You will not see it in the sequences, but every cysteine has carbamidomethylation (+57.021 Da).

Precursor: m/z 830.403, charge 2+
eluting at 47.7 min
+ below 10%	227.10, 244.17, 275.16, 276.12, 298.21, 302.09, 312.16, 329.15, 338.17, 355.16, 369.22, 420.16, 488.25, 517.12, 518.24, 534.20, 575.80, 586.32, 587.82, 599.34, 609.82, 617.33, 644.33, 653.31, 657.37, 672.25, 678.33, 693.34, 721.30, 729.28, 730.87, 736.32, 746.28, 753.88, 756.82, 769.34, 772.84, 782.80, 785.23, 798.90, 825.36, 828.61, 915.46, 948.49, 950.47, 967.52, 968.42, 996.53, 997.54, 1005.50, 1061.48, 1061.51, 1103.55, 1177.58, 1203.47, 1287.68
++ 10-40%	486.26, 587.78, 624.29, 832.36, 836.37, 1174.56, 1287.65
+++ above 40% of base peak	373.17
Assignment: MQHLNPDPQLIPEQ
Probability: 90%
Could also be: none found
Backbone bonds with an ion: 6 of 13; Protein: Fermitin family homolog 2 (FERMT2, Q96AC1); Protein's organism: Homo sapiens; Residues the ladder does not order: M1-N5, P6-D7, P8-Q9, E13-Q14
Assignments:
* 373.17 = y3
* 1287.65 = b11
* 587.78 = b10 2+
* 624.29 = b5
* 486.26 = y4
* 836.37 = b7
* 1174.56 = b10
* 276.12 = y2
* 599.34 = y5
* 355.16 = y3-H2O
* 644.33 = b11 2+
* 1061.48 = b9

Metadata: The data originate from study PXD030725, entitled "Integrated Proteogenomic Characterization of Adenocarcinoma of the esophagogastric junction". Source species: Homo sapiens. The peptides result from digestion with trypsin. MS/MS acquired on autoflex.